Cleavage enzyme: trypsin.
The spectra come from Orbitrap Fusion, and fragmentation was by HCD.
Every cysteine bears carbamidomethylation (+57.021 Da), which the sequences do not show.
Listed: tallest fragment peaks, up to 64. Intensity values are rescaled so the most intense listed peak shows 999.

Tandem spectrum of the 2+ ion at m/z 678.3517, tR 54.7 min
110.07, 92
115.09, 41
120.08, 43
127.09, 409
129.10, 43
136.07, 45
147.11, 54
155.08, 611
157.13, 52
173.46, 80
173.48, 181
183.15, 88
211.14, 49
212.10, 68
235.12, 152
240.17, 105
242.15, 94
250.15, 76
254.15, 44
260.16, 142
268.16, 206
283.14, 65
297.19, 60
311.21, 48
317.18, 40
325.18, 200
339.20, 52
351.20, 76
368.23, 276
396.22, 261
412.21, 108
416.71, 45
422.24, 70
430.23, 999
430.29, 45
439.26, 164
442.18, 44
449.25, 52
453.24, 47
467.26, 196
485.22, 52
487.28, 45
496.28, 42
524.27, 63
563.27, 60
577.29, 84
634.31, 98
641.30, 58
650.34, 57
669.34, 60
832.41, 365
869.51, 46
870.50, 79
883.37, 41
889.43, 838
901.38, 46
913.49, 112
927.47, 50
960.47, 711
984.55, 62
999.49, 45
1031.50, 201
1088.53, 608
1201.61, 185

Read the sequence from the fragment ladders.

The precursor is at m/z 678.3517, its charge is 2+, and its neutral mass is 1354.689 Da.

Series: y; read from: C-terminus; start: water plus a proton (19.018):
y1 147.11: +128.09 = K
y2 260.16: +113.05 = P(+15.99)
y3 317.18: +57.02 = G
y4 430.23: +113.05 = P(+15.99)
y5 577.29: +147.06 = F
y6 634.31: +57.02 = G
y8 832.41: +198.10 = tentatively P + T, order unknown
y9 889.43: +57.02 = G
y10 960.47: +71.04 = A
y11 1031.50: +71.03 = A
y12 1088.53: +57.03 = G
y13 1201.61: +113.08 = L/I
What is left from the last y ion to MH+: 154.09 = tentatively G + P, order unknown

Starting from a proton (1.007), the b series reads from the N-terminus:
b2 155.08: +154.07 = tentatively G + P, order unknown
b3 268.16: +113.08 = L/I
b4 325.18: +57.02 = G
b5 396.22: +71.04 = A
b6 467.26: +71.04 = A
b7 524.27: +57.01 = G

Together the steps give <154.07>LGAAG<198.10>GFP[Oxidation]GP[Oxidation]K, with each open stretch written as its mass. Leu and Ile weigh the same, so both are written L.

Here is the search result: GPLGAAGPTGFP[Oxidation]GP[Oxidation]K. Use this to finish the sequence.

154.07 = GP (calculated 154.074)
198.10 = PT (calculated 198.100)
Its calculated mass is 1354.688 Da, and the precursor gives 1354.689.

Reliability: 90%
Fragment ions:
120.08  imm. F
127.09  a2
129.10  y1-H2O
147.11  y1
155.08  b2
183.15  internal PL-CO
211.14  internal PL
240.17  a3
242.15  y2-H2O
250.15  b3-H2O
260.16  y2
268.16  b3
297.19  a4
317.18  y3
325.18  b4
339.20  internal PLGA
368.23  a5
396.22  b5
412.21  y4-H2O
416.71  y8++
430.23  y4
439.26  a6
449.25  b6-H2O
467.26  b6
496.28  a7
524.27  b7
577.29  y5
634.31  y6
669.34  precursor-H2O++
832.41  y8
889.43  y9
960.47  y10
1031.50  y11
1088.53  y12
1201.61  y13